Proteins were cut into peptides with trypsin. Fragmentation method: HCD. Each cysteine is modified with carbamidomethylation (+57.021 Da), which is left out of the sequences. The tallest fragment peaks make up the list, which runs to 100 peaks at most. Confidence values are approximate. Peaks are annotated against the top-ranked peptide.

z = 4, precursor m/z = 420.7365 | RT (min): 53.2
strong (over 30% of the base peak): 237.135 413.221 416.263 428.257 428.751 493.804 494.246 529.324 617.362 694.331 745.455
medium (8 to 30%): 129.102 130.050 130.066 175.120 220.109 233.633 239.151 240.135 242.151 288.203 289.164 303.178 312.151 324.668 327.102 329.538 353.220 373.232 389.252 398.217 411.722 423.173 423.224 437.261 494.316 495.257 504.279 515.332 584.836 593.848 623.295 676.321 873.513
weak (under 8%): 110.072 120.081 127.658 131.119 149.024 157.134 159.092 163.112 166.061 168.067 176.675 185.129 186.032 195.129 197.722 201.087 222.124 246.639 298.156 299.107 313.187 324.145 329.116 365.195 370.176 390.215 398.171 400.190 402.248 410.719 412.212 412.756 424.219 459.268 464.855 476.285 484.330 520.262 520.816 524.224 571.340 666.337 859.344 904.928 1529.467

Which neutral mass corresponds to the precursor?
Multiplying (m/z − 1.00728) by 4 gives a neutral mass of 1678.917 Da.

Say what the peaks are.
y1 at 175.120; y2 at 288.203; y3 at 389.252; y3++ at 195.129; y4 at 504.279; y5 at 617.362; y6 at 745.455; y6++ at 373.232; y7 at 873.513; y7++ at 437.261; y8++ at 493.804; y8+++ at 329.538; y9++ at 529.324; y9+++ at 353.220; y10++ at 593.848; b2 at 237.135; b4 at 494.246; b5 at 623.295; b5++ at 312.151; b6 at 694.331; y7-H2O++ at 428.257; y7-NH3++ at 428.751; y9-NH3++ at 520.816; y10-H2O++ at 584.836; b6-H2O at 676.321; a6 at 666.337; int(AL-CO) at 157.134; int(AL) at 185.129; int(AE) at 201.087; int(LQ) at 242.151; int(ALQ) at 313.187; int(HW) at 324.145; int(HWAE) at 524.224; imm. H at 110.072; imm. W at 159.092

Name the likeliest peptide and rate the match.
1) VHWAEALQKLDTIR (near certain, 99%)

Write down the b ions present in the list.
b2, b4, b5 and b6.

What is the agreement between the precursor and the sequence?
The error is +0.8 ppm, given a calculated m/z of 420.7361.

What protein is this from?
B box and SPRY domain-containing protein (BSPRY, Q5W0U4), residues 148 to 161.

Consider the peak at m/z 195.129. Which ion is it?
Peak at m/z 195.129, assigned y3++: the last 3 residues (TIR), charge 2+.